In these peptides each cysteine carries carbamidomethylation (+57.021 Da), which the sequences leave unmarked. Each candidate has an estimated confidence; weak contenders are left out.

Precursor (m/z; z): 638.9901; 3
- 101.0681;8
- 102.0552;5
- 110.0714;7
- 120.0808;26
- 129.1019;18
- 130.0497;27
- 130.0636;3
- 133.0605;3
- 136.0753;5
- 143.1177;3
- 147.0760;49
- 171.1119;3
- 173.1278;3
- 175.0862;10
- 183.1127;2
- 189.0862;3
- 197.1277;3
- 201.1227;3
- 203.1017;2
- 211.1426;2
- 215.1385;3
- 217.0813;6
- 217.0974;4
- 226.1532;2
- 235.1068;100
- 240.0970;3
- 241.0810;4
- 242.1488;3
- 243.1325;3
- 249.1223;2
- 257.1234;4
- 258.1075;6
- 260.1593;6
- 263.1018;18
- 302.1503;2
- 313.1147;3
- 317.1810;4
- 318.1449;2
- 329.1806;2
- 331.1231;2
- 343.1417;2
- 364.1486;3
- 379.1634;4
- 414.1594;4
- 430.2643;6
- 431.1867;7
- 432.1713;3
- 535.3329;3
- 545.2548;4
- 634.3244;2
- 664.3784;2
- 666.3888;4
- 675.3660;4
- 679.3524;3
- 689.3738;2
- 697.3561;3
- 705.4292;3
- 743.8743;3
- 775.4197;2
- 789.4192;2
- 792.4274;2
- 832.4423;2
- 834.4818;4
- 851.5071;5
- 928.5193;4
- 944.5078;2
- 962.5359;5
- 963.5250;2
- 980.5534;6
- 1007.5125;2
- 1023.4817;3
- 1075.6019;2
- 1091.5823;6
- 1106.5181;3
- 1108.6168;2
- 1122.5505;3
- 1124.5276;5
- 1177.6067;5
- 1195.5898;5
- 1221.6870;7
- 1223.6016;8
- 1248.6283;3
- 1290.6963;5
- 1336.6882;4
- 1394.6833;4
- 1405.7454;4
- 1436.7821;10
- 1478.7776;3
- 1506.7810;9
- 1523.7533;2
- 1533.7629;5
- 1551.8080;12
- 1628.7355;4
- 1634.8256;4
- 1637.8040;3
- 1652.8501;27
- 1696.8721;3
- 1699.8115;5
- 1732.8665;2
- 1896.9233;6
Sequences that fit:
#1 DFTDSQLQEGKHVIGLQ (almost certain, 99%)
Modifications: none
Formula: C83H131N23O29
Monoisotopic mass: 1913.9483 Da
Precursor mass error: +0.1 ppm
Share of listed intensity explained: 61%
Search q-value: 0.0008
Source protein: Transgelin (Tagln, P37804)
Residues: 162-178
Organism: Mus musculus
Precursor neutral mass: 1913.948 Da
Peak labels: y1 147.0760; y2 260.1593; y3 317.1810; y4 430.2643; y6 666.3888; y8 851.5071; y9 980.5534; y10 1108.6168; y11 1221.6870; y13 1436.7821; y14 1551.8080; y15 1652.8501; b2 263.1018; b3 364.1486; y1-NH3 130.0497; y2-H2O 242.1488; y2-NH3 243.1325; y8-NH3 834.4818; y9-H2O 962.5359; y9-NH3 963.5250; y10-NH3 1091.5823; a2 235.1068; internal IG-CO 143.1177; internal IG 171.1119; internal TD-CO 189.0862; internal TD 217.0813; internal QE-H2O 240.0970; internal FT 249.1223; internal QE 258.1075; internal DSQ-H2O 313.1147; internal SQL 329.1806; internal DSQ 331.1231; internal TDSQ 432.1713; imm(E) 102.0552; imm(H) 110.0714; imm(F) 120.0808

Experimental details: The origin of the sample is Mus musculus. FACS-sorted cells or tissue homogenised in 6 M guanidine HCl, 80% acetonitrile precipitation, HLB µElution SPE, reduction and alkylation; nano-flow LC-MS/MS on Q Exactive Plus, data-dependent acquisition, PEAKS identification. No protease was used to prepare these peptides.